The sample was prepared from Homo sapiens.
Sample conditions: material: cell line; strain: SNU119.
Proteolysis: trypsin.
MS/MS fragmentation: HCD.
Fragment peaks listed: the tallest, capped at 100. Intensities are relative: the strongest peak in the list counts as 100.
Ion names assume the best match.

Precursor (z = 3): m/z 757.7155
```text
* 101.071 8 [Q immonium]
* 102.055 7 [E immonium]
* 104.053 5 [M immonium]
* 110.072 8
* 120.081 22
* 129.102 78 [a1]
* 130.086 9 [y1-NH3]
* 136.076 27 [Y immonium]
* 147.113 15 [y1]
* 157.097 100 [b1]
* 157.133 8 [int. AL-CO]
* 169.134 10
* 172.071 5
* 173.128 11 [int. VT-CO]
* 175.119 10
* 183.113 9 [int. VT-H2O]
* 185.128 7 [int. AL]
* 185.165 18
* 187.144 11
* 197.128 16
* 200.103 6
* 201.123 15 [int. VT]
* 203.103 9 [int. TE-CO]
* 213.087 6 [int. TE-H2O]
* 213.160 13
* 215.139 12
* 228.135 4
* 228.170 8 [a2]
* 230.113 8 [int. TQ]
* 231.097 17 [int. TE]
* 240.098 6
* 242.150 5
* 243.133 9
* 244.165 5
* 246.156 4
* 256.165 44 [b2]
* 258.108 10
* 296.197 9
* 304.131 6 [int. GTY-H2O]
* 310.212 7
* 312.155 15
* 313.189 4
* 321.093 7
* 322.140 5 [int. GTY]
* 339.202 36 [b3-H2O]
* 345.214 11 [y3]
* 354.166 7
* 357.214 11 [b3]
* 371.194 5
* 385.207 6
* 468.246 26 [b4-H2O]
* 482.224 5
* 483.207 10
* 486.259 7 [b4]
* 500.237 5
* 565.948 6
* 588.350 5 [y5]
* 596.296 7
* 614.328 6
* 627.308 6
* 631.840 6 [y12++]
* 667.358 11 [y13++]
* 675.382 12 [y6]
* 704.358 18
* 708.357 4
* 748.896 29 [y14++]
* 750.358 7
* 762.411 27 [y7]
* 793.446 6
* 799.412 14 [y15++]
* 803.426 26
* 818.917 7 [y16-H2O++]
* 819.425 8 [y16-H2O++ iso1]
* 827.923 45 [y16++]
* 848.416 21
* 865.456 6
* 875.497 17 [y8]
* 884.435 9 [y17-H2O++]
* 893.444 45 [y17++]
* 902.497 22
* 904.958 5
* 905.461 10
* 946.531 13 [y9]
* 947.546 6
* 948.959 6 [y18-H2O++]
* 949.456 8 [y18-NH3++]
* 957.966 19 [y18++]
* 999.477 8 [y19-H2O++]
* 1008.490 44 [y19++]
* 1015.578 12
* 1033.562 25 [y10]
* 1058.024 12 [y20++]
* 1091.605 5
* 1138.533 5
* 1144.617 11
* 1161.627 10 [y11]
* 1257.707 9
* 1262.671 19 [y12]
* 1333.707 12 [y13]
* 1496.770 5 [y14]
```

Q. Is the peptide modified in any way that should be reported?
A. The answer is yes: carbamylation on the N-terminus.

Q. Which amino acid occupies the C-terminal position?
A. That is lysine (K).

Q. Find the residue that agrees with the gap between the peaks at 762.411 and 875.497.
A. The gap is 113.086, which matches leucine or isoleucine (L/I), residue mass 113.084.

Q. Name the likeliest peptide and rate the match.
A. (+43.01)-LVTEMGTYATQSALSSSRPTK
Confidence in the match: 0.99

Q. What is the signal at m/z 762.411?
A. m/z 762.411, ion y7, the last 7 residues (SSSRPTK), charge 1+.

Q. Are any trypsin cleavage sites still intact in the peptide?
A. None.

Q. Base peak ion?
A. That peak, m/z 157.097, is b1: the first residue (L), charge 1+.

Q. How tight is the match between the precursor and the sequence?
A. From the calculated m/z, 757.7144, an error of +1.5 ppm follows.